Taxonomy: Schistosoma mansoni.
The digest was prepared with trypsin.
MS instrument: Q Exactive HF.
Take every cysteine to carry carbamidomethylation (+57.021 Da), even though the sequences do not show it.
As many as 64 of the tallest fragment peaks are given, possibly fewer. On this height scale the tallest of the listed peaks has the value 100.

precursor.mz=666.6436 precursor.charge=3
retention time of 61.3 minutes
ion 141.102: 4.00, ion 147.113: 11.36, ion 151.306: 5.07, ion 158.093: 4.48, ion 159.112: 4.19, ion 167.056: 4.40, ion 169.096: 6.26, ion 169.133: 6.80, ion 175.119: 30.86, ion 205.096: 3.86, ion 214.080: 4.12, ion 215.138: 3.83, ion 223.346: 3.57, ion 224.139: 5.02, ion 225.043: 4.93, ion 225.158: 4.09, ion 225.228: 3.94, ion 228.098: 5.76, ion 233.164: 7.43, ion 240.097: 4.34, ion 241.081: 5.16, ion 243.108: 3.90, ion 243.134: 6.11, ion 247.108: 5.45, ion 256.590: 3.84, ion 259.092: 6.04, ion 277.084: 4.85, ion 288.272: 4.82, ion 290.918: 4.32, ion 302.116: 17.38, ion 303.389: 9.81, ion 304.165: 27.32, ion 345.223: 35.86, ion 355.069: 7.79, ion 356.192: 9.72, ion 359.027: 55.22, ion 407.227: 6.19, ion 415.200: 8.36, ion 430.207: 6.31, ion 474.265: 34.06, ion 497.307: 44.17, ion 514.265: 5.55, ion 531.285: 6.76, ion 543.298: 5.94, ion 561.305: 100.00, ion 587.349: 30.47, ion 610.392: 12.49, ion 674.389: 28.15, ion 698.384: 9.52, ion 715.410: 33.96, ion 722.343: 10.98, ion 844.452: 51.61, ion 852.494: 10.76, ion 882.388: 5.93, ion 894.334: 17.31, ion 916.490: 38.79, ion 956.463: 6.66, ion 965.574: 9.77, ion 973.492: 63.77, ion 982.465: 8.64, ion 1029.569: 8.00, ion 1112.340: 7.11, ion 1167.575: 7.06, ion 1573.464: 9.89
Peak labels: 175.119 = y1; 345.223 = y3; 474.265 = y4; 587.349 = y5; 715.410 = y6; 844.452 = y7; 973.492 = y8; 158.093 = y1-17; 698.384 = y6-17; 956.463 = y8-17; 302.116 = b3-18; 894.334 = b9-18
Best candidate: TSMM(ox)EASGTLEEQLEGIR (90%)
Theoretical neutral mass: 1996.9082 Da
Error: +0.4 ppm
Explained intensity: 36%
Protein: Spectrin alpha chain (A0A5K4F8H0)
Residues the ladder does not order: T1-L10, G16-I17